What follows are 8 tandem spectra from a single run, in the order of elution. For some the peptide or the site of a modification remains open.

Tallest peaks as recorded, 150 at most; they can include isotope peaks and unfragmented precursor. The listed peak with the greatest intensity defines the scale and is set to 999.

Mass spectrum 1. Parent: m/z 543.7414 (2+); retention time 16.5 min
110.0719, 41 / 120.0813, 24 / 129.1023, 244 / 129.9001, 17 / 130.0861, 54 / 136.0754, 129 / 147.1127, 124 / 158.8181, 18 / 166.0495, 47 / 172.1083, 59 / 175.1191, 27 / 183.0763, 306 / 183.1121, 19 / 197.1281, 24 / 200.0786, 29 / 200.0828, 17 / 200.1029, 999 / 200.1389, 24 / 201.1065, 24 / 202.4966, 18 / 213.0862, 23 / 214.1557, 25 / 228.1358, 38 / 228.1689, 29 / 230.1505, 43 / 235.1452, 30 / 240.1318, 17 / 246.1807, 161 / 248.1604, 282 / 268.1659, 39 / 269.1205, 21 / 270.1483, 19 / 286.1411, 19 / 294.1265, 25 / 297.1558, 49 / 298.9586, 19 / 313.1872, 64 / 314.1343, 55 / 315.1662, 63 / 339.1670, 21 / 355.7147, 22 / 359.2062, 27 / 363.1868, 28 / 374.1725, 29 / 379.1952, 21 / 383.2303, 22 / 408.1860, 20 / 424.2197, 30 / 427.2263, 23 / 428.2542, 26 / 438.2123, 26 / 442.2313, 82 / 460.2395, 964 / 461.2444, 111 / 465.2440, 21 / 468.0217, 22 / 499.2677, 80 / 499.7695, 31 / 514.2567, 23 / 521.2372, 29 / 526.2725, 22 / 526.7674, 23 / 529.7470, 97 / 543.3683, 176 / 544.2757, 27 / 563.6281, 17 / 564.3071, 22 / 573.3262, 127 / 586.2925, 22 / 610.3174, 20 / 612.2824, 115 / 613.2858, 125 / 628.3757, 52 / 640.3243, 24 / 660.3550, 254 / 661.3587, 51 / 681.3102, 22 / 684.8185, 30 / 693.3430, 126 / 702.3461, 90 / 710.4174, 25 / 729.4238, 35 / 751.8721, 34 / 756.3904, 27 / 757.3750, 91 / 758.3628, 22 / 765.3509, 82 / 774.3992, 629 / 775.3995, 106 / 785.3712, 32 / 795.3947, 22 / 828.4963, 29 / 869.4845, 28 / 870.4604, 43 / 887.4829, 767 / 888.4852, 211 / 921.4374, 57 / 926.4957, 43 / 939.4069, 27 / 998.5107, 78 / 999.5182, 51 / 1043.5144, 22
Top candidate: no reliable match
Some peaks fit a peptide that may have been co-isolated: AQINSLPDTK [z=2] - y1 147.1127, b2 200.1029, y2 248.1604, b3 313.1872, y3 363.1868, y4 460.2395, y5 573.3262, y6 660.3550, y7 774.3992, y8 887.4829

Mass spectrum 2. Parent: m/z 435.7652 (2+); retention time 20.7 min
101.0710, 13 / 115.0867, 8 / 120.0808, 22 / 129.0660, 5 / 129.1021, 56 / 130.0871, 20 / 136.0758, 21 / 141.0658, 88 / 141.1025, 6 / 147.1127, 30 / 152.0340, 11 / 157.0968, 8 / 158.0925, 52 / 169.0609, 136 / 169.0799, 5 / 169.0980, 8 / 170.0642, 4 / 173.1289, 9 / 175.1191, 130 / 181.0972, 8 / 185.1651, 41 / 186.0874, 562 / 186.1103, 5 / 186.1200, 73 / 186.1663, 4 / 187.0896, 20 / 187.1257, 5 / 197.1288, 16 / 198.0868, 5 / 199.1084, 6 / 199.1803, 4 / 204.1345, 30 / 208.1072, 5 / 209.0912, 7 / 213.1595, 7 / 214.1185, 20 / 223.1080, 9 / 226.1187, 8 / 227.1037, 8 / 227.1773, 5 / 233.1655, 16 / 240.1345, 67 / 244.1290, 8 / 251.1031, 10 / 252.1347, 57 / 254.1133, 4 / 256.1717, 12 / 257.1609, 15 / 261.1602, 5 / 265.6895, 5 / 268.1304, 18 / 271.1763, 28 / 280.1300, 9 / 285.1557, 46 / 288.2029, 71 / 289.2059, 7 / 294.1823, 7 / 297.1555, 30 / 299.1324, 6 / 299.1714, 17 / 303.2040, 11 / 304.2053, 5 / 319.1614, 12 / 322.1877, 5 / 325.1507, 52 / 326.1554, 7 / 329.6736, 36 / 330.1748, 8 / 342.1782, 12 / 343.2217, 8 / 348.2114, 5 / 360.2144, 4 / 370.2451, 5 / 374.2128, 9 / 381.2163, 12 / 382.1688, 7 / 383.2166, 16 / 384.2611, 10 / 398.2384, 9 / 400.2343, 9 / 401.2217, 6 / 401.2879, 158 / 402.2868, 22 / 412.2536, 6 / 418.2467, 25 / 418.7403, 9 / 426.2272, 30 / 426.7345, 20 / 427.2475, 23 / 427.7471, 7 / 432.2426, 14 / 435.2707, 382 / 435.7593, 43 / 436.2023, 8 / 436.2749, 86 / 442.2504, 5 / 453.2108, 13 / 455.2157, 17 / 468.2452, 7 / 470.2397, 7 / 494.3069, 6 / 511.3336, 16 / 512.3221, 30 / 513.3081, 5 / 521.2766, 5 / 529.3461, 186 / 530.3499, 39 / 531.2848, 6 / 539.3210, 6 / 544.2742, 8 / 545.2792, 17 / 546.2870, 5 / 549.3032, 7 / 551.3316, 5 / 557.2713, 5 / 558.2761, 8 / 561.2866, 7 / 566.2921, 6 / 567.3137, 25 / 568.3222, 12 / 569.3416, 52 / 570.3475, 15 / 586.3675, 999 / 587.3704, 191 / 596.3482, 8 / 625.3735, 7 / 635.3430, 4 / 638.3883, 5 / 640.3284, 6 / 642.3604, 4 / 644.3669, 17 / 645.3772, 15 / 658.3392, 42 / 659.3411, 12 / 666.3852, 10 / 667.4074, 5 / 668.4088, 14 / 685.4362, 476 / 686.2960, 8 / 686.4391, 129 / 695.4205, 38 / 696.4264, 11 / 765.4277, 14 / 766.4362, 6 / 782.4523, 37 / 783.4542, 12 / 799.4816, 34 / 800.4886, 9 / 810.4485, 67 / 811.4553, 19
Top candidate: no peptide assigned

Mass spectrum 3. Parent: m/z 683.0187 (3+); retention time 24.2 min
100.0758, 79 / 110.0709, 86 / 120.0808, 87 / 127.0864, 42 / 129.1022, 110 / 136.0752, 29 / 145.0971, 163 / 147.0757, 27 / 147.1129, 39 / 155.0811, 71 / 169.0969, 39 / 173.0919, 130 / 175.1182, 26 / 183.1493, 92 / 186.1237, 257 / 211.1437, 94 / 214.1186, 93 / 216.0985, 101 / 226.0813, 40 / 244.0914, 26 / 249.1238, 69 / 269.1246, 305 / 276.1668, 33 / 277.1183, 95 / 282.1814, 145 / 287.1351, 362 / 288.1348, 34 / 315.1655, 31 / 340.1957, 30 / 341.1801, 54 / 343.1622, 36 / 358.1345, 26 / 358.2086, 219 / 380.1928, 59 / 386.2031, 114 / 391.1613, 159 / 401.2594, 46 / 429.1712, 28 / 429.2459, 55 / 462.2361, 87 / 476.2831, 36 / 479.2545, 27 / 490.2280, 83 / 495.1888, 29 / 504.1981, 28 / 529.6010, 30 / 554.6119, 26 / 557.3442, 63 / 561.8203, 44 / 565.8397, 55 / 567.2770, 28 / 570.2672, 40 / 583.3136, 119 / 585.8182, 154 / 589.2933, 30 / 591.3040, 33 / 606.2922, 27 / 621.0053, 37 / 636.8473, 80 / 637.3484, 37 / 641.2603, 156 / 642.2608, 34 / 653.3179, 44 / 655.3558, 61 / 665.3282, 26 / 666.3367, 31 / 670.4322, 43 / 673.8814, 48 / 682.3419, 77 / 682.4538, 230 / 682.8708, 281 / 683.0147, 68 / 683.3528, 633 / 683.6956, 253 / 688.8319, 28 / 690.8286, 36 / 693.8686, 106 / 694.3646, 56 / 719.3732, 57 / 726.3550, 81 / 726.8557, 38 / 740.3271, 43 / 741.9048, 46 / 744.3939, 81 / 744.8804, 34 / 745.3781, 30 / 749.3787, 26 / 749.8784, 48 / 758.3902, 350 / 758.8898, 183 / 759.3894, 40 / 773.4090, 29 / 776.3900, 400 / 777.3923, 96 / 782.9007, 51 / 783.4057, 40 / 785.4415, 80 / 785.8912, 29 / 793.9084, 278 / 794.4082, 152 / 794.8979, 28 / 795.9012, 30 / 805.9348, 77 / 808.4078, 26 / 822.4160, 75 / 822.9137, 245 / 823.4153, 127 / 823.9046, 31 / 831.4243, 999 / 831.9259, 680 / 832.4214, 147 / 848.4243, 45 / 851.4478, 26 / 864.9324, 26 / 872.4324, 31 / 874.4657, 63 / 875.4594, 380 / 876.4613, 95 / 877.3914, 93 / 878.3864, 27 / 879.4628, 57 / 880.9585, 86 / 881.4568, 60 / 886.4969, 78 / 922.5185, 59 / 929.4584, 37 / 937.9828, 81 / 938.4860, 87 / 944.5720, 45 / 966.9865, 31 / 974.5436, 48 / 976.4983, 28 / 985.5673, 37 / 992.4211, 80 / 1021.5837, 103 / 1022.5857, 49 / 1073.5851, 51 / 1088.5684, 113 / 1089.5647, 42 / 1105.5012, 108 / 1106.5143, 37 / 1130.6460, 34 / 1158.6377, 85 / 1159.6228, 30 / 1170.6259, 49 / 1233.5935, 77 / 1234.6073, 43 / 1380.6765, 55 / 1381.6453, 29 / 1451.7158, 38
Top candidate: unidentified

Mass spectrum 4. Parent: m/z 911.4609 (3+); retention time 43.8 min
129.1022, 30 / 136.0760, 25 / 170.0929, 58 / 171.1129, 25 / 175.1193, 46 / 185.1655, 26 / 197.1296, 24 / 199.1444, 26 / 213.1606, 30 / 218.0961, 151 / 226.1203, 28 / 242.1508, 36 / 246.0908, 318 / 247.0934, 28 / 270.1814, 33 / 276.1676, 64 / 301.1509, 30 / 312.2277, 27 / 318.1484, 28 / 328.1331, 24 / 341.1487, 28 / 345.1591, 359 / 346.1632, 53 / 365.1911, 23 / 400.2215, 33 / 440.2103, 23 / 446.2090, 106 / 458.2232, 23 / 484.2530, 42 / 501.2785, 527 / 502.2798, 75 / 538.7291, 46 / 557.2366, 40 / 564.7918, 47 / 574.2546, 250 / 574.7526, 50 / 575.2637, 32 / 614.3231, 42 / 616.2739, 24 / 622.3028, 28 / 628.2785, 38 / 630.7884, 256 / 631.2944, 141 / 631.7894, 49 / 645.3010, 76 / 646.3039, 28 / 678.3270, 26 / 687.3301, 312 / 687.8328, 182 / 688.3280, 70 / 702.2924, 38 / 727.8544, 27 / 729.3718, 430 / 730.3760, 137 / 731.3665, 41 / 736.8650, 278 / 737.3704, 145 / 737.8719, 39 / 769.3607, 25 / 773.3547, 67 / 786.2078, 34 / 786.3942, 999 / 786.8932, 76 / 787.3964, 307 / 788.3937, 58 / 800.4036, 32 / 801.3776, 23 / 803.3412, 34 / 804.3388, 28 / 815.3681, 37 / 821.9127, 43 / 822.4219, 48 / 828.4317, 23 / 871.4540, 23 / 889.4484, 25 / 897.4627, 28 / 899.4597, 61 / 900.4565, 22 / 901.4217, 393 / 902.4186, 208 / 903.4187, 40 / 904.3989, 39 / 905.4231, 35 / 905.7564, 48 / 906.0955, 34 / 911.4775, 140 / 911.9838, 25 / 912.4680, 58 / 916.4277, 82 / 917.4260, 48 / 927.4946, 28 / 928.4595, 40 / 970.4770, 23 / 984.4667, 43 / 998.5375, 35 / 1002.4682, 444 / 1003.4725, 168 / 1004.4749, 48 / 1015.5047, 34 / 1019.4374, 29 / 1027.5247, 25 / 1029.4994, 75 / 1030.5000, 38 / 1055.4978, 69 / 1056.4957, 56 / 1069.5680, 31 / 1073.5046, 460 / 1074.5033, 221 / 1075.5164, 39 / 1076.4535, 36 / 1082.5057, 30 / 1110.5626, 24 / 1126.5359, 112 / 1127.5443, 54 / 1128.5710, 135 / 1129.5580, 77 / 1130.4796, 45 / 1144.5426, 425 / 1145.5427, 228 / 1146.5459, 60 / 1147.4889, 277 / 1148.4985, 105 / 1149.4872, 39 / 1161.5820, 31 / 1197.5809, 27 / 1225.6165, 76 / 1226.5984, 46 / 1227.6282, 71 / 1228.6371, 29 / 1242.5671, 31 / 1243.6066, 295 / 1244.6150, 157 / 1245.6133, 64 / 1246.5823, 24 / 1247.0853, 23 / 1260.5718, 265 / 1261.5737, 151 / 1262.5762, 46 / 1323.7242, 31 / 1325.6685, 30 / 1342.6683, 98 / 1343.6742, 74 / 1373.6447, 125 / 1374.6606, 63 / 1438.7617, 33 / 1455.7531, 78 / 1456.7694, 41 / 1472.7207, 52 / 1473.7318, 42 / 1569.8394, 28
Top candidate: none found

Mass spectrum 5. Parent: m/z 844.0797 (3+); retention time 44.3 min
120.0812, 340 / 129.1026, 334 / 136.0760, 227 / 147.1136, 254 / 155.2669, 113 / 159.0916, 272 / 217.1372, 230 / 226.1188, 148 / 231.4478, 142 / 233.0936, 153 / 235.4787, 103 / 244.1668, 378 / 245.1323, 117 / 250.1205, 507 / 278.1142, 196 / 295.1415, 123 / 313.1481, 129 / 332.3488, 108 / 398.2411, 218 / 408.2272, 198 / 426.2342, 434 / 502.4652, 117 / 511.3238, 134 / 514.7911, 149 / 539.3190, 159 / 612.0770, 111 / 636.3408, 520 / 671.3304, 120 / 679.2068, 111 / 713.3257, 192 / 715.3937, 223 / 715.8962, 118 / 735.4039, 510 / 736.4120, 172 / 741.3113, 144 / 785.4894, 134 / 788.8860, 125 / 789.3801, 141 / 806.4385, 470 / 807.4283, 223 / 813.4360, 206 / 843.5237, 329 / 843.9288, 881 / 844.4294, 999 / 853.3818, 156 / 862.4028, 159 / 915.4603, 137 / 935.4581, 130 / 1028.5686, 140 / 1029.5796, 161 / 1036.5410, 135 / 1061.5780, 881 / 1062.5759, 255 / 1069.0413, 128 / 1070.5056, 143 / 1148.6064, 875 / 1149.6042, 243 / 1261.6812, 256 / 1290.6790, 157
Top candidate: unidentified

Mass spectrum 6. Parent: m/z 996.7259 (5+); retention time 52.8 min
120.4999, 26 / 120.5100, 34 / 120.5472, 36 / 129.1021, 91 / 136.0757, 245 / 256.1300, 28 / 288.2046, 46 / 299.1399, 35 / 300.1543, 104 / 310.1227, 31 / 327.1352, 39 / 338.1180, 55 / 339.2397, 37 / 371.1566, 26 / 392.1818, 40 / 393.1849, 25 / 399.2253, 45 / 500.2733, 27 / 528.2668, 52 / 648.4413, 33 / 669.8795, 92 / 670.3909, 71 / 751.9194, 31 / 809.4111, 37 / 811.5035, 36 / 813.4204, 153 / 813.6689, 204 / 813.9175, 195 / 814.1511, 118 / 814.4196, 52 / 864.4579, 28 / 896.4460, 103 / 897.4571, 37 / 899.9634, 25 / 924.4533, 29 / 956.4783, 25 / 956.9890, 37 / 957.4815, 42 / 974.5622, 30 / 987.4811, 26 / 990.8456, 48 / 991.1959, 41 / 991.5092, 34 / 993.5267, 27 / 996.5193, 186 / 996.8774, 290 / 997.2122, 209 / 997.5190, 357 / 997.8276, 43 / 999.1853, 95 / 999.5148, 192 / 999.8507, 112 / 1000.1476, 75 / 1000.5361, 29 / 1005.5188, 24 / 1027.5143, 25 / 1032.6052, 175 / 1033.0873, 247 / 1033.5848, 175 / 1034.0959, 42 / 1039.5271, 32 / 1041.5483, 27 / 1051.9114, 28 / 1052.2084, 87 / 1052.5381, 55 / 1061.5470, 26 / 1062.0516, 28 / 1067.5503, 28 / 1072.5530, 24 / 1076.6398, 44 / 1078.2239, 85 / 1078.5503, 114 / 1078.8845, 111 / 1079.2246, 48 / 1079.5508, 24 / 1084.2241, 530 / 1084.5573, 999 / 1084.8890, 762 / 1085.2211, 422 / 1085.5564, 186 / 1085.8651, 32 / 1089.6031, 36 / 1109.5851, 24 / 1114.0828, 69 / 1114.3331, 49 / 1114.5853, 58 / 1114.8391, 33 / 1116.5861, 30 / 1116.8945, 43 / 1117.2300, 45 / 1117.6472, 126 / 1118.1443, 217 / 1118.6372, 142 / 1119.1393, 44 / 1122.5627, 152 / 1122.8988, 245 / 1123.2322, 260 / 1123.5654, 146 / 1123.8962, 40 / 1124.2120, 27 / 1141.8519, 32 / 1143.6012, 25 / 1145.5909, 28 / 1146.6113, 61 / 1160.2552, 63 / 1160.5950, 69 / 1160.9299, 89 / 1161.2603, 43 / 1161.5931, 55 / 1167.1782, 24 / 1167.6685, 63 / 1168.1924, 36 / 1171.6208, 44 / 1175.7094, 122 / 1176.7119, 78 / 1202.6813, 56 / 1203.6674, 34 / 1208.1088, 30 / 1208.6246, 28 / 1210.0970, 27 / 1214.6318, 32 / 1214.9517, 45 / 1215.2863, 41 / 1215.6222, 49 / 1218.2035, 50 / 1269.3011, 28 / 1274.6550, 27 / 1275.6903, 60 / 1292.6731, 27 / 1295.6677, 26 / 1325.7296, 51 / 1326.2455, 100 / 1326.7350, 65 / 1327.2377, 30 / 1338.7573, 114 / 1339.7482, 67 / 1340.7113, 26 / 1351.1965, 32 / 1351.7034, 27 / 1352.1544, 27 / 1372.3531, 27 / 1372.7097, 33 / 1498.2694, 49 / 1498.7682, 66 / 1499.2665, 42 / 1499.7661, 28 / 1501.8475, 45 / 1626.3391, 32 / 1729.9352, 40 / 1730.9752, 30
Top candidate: not identified

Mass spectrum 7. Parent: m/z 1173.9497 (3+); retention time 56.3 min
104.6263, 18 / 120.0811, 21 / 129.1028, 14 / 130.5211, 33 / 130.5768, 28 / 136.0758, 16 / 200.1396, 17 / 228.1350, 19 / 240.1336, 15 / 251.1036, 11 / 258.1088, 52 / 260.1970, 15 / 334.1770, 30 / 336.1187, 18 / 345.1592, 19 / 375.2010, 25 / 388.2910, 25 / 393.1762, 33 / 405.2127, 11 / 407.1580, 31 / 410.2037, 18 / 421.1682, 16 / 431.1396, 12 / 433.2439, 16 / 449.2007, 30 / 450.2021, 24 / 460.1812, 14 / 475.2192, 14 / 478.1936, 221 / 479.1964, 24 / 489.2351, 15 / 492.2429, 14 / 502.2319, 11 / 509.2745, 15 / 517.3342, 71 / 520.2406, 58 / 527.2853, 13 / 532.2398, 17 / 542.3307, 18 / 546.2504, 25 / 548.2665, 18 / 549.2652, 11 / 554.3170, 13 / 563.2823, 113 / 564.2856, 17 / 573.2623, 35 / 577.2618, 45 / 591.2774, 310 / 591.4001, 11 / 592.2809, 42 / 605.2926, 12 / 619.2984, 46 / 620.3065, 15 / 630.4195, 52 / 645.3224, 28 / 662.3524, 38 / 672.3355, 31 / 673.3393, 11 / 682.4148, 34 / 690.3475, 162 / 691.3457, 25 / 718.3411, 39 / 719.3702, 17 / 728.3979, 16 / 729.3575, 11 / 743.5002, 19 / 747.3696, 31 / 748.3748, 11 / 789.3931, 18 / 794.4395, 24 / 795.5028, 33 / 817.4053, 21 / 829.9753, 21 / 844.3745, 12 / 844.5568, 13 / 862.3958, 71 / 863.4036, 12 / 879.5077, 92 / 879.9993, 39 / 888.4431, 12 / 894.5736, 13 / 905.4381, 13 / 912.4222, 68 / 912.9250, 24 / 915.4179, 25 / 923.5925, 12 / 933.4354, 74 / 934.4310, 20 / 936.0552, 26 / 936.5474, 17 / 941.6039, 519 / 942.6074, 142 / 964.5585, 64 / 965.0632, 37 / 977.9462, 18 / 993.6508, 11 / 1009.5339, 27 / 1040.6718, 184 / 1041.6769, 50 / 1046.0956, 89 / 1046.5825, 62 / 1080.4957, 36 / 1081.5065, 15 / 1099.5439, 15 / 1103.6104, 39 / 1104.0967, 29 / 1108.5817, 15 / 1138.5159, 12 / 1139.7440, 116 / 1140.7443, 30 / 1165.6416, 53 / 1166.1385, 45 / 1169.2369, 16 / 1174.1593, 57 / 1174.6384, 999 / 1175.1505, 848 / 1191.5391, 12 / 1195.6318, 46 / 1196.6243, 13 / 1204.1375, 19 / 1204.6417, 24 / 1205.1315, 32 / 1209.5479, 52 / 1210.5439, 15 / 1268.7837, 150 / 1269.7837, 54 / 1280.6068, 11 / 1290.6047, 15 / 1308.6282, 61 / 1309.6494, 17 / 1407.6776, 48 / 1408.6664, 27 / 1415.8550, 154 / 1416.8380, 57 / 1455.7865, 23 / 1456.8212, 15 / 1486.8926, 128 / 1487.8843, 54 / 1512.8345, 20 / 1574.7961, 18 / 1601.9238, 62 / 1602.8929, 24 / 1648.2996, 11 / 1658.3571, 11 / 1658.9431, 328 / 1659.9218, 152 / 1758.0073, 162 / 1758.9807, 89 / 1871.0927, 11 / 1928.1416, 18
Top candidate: none found
Some peaks fit a peptide that may have been co-isolated: AADYGIVGDAFEVVPTLIEKLK [z=2] - b3 258.1088, y2 260.1970, y3 388.2910, b5 478.1936, y4 517.3342, b6 591.2774, y5 630.4195, b7 690.3475, y6 743.5002, b8 747.3696, b9 862.3958, b10 933.4354, y8 941.6039, y9 1040.6718, b11 1080.4957, y10 1139.7440, b12 1209.5479, y11 1268.7837, b14 1407.6776, y12 1415.8550, y13 1486.8926, y14 1601.9238, y15 1658.9431, y16 1758.0073, y17 1871.0927

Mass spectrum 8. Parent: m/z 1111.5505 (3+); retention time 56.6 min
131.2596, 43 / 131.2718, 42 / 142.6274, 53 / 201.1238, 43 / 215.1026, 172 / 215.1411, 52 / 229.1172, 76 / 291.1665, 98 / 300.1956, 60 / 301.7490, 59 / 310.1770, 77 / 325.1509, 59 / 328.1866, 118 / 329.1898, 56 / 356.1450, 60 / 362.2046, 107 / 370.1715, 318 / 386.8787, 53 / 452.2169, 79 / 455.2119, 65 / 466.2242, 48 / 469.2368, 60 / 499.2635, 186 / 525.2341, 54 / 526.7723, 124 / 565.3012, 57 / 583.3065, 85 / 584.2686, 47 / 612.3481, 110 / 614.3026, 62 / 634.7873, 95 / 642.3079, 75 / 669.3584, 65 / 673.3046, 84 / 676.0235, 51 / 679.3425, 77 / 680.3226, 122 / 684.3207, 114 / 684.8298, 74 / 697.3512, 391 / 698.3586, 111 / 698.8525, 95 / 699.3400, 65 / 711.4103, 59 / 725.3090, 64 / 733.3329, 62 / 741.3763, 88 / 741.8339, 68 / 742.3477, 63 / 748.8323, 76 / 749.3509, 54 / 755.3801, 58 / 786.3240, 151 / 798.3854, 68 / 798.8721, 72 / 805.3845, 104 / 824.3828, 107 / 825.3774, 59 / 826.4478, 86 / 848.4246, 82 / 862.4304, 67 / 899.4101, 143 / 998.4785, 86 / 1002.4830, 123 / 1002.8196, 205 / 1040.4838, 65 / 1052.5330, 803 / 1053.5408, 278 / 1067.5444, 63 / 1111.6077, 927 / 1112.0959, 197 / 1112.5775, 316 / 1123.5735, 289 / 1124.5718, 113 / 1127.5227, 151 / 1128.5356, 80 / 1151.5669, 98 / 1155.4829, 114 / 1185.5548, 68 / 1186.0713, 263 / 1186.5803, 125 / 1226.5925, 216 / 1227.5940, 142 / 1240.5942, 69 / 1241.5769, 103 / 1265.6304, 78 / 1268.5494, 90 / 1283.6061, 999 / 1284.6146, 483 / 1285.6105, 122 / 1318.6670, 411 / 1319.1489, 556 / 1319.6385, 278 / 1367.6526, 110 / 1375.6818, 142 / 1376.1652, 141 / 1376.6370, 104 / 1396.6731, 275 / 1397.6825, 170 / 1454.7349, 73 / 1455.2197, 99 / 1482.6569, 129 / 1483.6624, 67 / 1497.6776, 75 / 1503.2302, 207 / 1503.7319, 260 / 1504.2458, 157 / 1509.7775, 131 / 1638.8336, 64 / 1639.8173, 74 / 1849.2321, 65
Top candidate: no confident match

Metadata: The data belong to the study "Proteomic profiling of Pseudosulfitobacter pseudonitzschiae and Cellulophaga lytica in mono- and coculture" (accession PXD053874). The study covers Cellulophaga lytica and Pseudosulfitobacter pseudonitzschiae. Recorded for this sample: material: cells from agar colonies; medium: RMAR agar (1.2% agar). Enzyme used for proteolysis: trypsin. Fragmentation was carried out by HCD, with Orbitrap Exploris 480 as the instrument.